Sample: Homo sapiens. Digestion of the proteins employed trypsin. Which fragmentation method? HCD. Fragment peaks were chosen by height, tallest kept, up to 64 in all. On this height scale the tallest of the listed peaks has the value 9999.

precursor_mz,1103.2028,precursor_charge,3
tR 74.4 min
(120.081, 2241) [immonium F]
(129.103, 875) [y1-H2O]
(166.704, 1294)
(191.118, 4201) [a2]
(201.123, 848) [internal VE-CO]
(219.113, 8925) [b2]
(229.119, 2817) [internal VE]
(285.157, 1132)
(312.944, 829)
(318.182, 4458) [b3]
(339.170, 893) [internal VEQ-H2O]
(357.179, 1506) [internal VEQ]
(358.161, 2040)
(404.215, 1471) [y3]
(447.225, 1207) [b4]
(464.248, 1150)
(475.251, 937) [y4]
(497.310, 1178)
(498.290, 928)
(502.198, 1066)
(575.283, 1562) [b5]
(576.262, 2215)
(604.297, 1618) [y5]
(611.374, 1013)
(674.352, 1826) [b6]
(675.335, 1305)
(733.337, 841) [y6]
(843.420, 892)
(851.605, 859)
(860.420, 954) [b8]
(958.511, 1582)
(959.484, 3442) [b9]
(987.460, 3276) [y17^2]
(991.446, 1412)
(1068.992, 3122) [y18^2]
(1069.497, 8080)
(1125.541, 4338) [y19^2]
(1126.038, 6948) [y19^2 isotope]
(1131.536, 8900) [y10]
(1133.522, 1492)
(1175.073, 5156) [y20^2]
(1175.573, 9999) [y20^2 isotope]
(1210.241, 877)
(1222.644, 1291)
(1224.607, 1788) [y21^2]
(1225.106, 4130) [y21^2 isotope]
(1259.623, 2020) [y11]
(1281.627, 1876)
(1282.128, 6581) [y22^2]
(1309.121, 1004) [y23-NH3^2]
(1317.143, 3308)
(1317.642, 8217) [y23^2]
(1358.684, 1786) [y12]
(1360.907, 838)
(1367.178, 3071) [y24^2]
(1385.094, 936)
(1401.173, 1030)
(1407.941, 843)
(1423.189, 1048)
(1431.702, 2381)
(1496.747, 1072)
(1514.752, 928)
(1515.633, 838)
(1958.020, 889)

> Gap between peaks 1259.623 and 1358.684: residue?
Subtraction gives 99.061, which matches the residue mass of valine (V) (99.068).

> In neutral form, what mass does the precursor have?
3306.587 Da, obtained as 3 × (m/z − 1.00728).

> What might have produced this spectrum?
1. AFVEQVAN(deam)VVLYSSDYYVKPVAMEEAQEK	0.98

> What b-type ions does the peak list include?
b2, b3, b4, b5, b6, b8 and b9.

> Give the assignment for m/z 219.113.
m/z 219.113 is b2: the first 2 residues (AF), charge 1+.